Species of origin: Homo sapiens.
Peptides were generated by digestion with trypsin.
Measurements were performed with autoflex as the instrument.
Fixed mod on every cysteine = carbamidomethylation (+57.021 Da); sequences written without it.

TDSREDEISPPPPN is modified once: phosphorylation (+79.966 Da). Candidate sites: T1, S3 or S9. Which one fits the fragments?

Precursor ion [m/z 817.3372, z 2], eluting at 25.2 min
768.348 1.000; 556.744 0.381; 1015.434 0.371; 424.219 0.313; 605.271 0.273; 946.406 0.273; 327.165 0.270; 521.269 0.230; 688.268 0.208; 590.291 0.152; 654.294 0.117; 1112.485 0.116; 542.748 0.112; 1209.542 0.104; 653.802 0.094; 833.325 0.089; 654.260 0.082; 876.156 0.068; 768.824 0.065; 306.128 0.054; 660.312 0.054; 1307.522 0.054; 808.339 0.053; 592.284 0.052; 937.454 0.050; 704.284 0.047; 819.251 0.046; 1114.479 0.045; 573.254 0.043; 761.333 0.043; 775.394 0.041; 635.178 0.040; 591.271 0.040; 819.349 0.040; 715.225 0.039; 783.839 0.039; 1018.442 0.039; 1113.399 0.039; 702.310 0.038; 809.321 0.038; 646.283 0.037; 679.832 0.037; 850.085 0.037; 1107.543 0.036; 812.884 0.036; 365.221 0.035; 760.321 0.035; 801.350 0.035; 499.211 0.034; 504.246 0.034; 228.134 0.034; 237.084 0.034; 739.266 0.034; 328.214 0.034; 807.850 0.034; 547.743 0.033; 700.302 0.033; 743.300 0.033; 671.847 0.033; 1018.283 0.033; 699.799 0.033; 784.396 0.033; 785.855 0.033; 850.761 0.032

S9 is the modified position, so the peptide reads TDSREDEIS(ph)PPPPN. Ion(s) y6 at 688.268, b7 at 833.325 and b8 at 946.406: match for S9, no match for S3. The assignment to S9 agrees with y6 at 688.268, b7 at 833.325 and b8 at 946.406, while the assignment to T1 does not.

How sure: high, 99%
Ion assignments: 327.165 = y3, 424.219 = y4, 521.269 = y5, 688.268 = y6, 801.350 = y7, 704.284 = b6, 833.325 = b7, 946.406 = b8, 1113.399 = b9, 1307.522 = b11, 654.260 = b11 2+, 504.246 = y5-NH3, 590.291 = y6-H3PO4, 660.312 = y12-H3PO4 2+, 700.302 = y12-H2O 2+, 1015.434 = b9-H3PO4, 1112.485 = b10-H3PO4, 556.744 = b10-H3PO4 2+, 1209.542 = b11-H3PO4, 605.271 = b11-H3PO4 2+, 653.802 = b12-H3PO4 2+, 768.348 = prec-H3PO4 2+, 808.339 = prec-H2O 2+